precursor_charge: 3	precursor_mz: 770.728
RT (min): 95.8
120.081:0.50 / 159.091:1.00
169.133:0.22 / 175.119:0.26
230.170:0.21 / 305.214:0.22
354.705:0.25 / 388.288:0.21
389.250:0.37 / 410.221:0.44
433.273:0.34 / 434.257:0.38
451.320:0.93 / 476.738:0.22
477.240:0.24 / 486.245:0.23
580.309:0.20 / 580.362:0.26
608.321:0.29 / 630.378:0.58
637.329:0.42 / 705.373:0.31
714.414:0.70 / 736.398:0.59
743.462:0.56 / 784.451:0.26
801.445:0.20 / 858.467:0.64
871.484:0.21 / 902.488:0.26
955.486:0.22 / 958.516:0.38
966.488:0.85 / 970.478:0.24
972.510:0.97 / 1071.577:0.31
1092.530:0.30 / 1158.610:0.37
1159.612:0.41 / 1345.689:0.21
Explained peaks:
y1 +R 175.119
y3 +TL 389.250
y6 +PID 714.414
y7 +S 801.445
y8 +G 858.467
y9 +N 972.510
y10 +V 1071.577
y11 +S 1158.610
b1 +(+304.21)-Q 433.273
b2 +M(+15.99) 580.309
b3 +G 637.329
b4 +V 736.398
b6 +TE 966.488
y9-NH3 955.486
b6-CH4SO 902.488
immonium W 159.091
tag ion 305.214
y11 iso1 1159.612
Candidate peptides:
1. (+304.21)-QM(+15.99)GVTEWSVNGSPIDTLR 0.99
Modified residues: a TMTpro tag on the N-terminus and oxidation on M2
Calculated mass: 2309.1646 Da
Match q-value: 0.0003
Species: Homo sapiens
Precursor neutral mass: 2309.162 Da
Order not fixed by the main ion series: T5-E6, P13-D15, T16-L17

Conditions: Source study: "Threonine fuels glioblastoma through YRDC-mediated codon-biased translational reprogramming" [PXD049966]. Source organism: Homo sapiens. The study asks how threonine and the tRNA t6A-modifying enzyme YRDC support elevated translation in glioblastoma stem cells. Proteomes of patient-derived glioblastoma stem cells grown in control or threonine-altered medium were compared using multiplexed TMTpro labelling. Recorded for this sample: strain: GSC456; material: glioblastoma stem cells; health: glioblastoma; fraction: 04. Proteolysis was carried out with trypsin. Instrument: Orbitrap Fusion Lumos (fragmentation by HCD).